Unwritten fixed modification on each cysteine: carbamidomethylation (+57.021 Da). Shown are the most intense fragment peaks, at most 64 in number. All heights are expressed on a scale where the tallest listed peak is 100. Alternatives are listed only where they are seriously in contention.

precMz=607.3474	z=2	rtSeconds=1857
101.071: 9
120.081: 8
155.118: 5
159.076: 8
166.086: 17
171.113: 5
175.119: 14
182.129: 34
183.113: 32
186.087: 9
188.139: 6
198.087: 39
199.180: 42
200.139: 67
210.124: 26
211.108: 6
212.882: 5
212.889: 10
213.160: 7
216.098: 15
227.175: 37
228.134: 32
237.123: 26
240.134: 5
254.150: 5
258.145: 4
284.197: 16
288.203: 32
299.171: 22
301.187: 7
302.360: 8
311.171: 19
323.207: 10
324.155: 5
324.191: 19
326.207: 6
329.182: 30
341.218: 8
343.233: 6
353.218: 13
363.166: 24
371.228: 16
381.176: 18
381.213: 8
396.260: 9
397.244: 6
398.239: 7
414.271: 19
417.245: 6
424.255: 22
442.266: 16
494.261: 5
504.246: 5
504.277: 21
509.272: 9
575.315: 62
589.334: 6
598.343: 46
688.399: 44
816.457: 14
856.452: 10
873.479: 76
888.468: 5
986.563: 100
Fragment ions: y1 = 175.119, y2 = 288.203, y3 = 417.245, y4 = 504.277, y5 = 575.315, y6 = 688.399, y7 = 816.457, y8 = 873.479, y9 = 986.563, b2 = 228.134, b3 = 341.218, b4 = 398.239, y8-NH3 = 856.452, b2-H2O = 210.124, b2-NH3 = 211.108, b3-H2O = 323.207, b3-NH3 = 324.191, b4-NH3 = 381.213, b5-NH3 = 509.272, a1 = 101.071, a2 = 200.139, p-H2O++ = 598.343, int(AS) = 159.076, int(LG) = 171.113, int(GQ) = 186.087, int(VL) = 213.160, int(LGQ) = 299.171
Ranking:
1) QVLGQIASEIR, probability 0.99
Modifications: none
Molecular formula: C52H92N16O17
Theoretical neutral mass: 1212.6826 Da
Precursor error: -2.0 ppm
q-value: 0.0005
Organism: Legionella pneumophila
Order not shown by the fragments: Q1-V2

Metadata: Organism: Legionella pneumophila. Proteolytic enzyme: trypsin. The instrument was Q Exactive, and the fragmentation method was HCD.